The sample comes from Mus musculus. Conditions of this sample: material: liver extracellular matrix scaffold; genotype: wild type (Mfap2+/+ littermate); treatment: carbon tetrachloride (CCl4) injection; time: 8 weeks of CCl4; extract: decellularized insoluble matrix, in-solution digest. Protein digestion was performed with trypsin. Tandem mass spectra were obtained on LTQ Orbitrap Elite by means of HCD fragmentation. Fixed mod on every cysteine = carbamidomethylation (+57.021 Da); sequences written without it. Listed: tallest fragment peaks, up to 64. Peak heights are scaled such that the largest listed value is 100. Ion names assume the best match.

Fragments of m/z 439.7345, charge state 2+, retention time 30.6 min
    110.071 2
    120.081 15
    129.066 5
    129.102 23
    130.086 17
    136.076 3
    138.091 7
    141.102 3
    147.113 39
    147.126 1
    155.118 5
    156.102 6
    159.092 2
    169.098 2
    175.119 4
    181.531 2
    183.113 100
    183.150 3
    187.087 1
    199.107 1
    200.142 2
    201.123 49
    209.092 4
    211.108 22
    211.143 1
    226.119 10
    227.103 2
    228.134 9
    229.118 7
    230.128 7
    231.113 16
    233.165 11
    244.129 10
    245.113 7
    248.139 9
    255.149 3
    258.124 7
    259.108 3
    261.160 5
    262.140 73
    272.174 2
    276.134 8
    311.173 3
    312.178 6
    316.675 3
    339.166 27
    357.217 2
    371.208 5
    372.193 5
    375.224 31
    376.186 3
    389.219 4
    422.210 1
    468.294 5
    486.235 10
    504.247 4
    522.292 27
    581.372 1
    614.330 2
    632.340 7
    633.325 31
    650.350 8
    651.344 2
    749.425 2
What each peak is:
147.113  y1 +K
262.140  y2 +D
375.224  y3 +L
522.292  y4 +F
650.350  y5 +Q
749.425  y6 +V
229.118  b2 +EV
504.247  b4 +QF
129.102  y1-H2O
130.086  y1-NH3
244.129  y2-H2O
245.113  y2-NH3
357.217  y3-H2O
632.340  y5-H2O
633.325  y5-NH3
316.675  y5-H2O++
211.108  b2-H2O
339.166  b3-H2O
486.235  b4-H2O
201.123  a2
228.134  internal VQ
233.165  internal FL-CO
248.139  internal QF-CO
261.160  internal FL
276.134  internal QF
376.186  internal FLD
389.219  internal QFL
120.081  immonium F
Suggested sequence: EVQFLDK, 0.99
Modified residues: none | Molecular formula: C40H63N9O13 | Calculated monoisotopic mass: 877.4545 Da | Intensity explained: 66% | Bonds covered: 6 of 6 | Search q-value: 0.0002